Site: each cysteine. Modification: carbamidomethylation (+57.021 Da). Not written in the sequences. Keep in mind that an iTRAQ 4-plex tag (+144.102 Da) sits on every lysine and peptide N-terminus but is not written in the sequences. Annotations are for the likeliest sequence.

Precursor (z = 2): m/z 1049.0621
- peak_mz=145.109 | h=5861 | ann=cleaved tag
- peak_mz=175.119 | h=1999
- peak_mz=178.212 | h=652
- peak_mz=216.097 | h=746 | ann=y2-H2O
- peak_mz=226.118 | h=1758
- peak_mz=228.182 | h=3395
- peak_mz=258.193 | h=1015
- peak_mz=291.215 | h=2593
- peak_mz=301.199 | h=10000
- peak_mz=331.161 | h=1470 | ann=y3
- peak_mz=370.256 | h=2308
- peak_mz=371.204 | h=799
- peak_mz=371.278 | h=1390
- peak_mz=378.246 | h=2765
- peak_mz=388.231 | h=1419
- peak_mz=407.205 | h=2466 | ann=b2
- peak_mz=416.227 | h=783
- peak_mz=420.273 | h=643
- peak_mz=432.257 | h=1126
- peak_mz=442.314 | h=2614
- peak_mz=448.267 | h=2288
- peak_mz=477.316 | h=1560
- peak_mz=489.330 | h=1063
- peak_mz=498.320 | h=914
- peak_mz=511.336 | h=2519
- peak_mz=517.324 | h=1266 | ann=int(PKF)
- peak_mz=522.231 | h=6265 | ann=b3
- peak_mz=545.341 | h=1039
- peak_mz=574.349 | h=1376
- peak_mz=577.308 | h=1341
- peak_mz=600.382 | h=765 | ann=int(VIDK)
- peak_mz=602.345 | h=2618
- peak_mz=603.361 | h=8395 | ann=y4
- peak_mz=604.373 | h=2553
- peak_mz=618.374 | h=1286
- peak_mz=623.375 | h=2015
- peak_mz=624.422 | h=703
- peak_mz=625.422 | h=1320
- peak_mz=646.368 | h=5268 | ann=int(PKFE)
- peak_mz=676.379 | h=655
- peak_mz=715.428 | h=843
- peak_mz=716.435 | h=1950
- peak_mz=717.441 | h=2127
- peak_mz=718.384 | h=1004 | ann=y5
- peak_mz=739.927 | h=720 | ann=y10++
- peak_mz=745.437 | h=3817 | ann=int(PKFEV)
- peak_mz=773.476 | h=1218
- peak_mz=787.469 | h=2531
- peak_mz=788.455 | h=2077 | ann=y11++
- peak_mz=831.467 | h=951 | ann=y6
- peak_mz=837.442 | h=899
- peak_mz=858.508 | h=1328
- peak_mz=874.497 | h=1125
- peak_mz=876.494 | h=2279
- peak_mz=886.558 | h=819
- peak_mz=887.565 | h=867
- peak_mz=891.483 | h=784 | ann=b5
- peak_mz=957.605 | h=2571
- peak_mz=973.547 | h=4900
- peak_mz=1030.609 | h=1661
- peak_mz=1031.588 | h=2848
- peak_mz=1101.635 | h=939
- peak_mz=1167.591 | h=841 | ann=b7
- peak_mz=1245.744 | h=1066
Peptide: FDDPKFEVIDKPQS
Probability: 0.99
Modified residues: only the fixed ones
Monoisotopic mass: 2096.1155 Da
Precursor mass error: -2.8 ppm
Backbone bonds with an ion: 9 of 13
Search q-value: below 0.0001
Taxon: Mus musculus

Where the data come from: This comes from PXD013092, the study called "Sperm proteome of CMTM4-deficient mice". Sample species: Mus musculus. Conditions of this sample: material: sperm; itraq mix: Cmtm4 knockout and wild type. Protein digestion was performed with trypsin. Measurements were performed with Q Exactive as the instrument.